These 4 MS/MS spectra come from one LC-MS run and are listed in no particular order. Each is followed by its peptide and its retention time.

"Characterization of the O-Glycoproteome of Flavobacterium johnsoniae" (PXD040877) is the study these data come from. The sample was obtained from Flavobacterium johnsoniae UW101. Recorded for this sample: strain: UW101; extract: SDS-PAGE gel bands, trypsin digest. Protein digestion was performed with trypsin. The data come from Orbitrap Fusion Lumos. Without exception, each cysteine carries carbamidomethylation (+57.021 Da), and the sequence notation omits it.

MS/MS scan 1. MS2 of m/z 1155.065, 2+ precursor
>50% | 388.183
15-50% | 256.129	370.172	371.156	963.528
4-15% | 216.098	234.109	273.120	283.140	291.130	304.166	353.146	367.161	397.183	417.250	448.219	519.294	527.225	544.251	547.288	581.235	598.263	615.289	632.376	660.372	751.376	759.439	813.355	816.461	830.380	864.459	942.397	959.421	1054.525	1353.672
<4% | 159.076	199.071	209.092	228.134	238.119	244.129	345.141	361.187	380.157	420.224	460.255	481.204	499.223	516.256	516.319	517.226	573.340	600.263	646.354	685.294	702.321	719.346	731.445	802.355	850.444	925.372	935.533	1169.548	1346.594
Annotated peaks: 159.08 internal AS | 216.10 y2-H2O | 234.11 y2 | 238.12 internal PGT-H2O | 244.13 b2 | 256.13 internal PGT | 273.12 y3-H2O | 283.14 b3-H2O | 291.13 y3 | 304.17 internal GFV | 345.14 internal SQE | 370.17 y4-H2O | 371.16 y4-NH3 | 388.18 y4 | 397.18 internal PANN | 417.25 internal GFVI | 420.22 a4 | 448.22 b4 | 517.23 y5 | 519.29 a5 | 544.25 internal PANNF | 547.29 b5 | 615.29 internal PANNFA | 632.38 a6 | 660.37 b6 | 731.45 a7 | 759.44 b7 | 816.46 b8 | 935.53 a9 | 963.53 b9 | 1346.59 y13
Best match: DKGFVIVGFPANNFASQEPGTN, 0.99
tR = 44.9 min

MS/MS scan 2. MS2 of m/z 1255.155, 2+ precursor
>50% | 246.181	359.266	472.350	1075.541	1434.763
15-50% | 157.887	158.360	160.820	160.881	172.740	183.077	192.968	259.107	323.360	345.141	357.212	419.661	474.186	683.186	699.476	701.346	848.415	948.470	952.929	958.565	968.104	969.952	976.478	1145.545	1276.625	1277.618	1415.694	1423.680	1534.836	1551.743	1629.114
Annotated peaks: 246.18 y2 | 345.14 internal ENT | 357.21 b3 | 359.27 y3 | 472.35 y4 | 474.19 internal ENTE | 699.48 y6 | 701.35 b6 | 848.42 b7 | 958.57 y9 | 969.95 b17^2 | 976.48 b8 | 1075.54 b9 | 1145.55 b10-NH3 | 1276.63 b11 | 1277.62 b11+i | 1423.68 b12 | 1434.76 y13 | 1551.74 b13
Best match: KVENTEFQVSNFQSGN[Deamidated]QVLIVK, 0.95
tR = 36.6 min

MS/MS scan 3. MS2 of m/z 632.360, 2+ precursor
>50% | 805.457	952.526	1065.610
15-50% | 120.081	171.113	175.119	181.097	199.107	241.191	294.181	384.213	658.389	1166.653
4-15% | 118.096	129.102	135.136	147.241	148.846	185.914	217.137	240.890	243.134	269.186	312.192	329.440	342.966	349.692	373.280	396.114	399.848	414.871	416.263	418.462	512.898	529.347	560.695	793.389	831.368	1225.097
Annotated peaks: 120.08 F immonium | 171.11 a2 | 175.12 y1 | 181.10 b2-H2O | 199.11 b2 | 243.13 internal EI | 294.18 b3-H2O | 312.19 b3 | 416.26 y3 | 529.35 y4 | 658.39 y5 | 805.46 y6 | 952.53 y7 | 1065.61 y8 | 1166.65 y9
Best match: PTLFFEIIQR, 0.99
tR = 44.1 min

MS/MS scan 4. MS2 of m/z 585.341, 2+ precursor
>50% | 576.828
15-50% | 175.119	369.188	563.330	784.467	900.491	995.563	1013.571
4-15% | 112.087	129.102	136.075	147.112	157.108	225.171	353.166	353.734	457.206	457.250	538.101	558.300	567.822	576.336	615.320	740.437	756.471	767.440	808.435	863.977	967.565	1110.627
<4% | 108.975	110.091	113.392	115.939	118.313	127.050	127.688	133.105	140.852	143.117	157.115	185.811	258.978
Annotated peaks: 112.09 R-NH3 immonium | 157.11 y1-H2O | 175.12 y1 | 369.19 y3-NH3 | 457.25 y4 | 558.30 y5 | 576.34 p-H2O^2 | 576.83 p-NH3^2 | 615.32 y6 | 756.47 a8 | 767.44 b8-NH3 | 784.47 b8 | 900.49 y9 | 967.57 a10 | 995.56 b10 | 1013.57 y10
Best match: RIATIGTAPNR, 0.99
tR = 21.6 min